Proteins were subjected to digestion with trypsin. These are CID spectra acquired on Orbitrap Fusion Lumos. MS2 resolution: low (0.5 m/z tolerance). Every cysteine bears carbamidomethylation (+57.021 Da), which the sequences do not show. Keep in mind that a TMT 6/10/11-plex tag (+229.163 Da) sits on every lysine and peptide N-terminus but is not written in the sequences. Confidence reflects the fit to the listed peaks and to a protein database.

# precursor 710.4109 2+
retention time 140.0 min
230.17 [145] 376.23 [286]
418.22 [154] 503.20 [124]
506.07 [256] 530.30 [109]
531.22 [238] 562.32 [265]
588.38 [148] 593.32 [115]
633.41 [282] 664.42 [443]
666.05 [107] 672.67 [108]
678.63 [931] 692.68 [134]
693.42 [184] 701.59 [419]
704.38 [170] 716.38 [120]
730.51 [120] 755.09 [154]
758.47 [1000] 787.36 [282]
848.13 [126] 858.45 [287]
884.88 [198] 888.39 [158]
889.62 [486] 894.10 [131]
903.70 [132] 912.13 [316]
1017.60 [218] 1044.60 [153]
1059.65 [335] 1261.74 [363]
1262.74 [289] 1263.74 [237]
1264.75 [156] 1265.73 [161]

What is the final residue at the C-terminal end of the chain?
It is lysine (K).

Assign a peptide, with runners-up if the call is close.
MGLGQAAWK
How sure: 99%

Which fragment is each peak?
376.23,y1
562.32,y2
633.41,y3
704.38,y4
889.62,y6
1059.65,y8
530.30,y8^2+
418.22,b2
531.22,b3
588.38,b4
716.38,b5
787.36,b6
858.45,b7
1044.60,b8
503.20,a3
701.59,parent-18^2+